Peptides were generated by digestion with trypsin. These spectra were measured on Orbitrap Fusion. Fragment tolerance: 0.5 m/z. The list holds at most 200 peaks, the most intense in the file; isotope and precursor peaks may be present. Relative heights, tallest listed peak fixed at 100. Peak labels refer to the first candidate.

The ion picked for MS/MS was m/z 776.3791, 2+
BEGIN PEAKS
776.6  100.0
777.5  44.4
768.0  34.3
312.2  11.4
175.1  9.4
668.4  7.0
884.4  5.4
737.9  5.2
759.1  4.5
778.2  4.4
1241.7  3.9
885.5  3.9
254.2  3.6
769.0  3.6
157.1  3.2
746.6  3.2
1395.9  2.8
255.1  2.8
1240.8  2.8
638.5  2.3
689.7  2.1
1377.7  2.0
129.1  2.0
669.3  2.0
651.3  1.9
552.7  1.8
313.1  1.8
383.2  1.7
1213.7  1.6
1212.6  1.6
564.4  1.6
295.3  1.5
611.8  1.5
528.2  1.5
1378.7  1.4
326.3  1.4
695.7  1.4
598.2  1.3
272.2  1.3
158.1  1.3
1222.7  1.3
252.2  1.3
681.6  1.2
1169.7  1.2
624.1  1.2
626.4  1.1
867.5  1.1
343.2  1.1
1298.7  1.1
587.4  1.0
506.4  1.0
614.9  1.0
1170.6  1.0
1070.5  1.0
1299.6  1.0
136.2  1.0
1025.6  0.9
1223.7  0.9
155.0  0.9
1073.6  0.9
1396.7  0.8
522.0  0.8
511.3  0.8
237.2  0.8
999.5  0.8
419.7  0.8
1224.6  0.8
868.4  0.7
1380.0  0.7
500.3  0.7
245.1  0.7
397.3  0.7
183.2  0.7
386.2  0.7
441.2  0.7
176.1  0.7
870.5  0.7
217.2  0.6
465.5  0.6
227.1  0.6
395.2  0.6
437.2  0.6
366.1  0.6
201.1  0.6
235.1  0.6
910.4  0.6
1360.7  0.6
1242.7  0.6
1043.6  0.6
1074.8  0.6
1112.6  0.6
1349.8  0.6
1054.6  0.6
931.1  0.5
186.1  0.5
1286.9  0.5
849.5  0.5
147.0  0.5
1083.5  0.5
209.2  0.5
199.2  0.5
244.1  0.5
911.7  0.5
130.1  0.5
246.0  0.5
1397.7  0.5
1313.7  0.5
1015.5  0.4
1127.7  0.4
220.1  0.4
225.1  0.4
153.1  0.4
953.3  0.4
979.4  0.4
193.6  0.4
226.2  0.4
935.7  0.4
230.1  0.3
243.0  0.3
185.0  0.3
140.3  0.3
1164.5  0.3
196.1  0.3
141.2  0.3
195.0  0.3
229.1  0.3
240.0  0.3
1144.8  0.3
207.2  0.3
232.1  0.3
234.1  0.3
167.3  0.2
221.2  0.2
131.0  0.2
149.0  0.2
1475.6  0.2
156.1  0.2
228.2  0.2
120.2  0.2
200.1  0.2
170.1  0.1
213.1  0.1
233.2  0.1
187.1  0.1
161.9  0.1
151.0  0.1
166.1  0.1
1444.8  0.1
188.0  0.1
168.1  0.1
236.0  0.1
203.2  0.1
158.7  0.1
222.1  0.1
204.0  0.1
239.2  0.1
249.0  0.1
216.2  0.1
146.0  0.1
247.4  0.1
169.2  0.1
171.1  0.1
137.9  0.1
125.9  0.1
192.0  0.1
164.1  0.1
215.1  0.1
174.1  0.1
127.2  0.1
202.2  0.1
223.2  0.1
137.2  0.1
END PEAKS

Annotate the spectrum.
312.2 y2; 175.1 y1; 668.4 b6; 884.4 y7; 885.5 y7 iso1; 254.2 b2; 157.1 y1-18; 1395.9 y12; 1240.8 b11; 129.1 a1; 669.3 b6 iso1; 651.3 b6-17; 383.2 b3; 1212.6 a11; 295.3 y2-17; 528.2 y4; 1222.7 b11-18; 1169.7 y10; 1298.7 y11; 1170.6 y10 iso1; 1070.5 y9; 1299.6 y11 iso1; 1223.7 b11-18 iso1; 1396.7 y12 iso1; 511.3 y4-17; 237.2 b2-17; 999.5 y8; 500.3 y8^2

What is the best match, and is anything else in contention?
RPEVADEINSEHR
Confidence: firm, 99%

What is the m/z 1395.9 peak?
The peak at m/z 1395.9 is y12: the last 12 residues (PEVADEINSEHR), charge 1+.

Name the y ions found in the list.
y1, y2, y4, y7, y8, y9, y10, y11 and y12.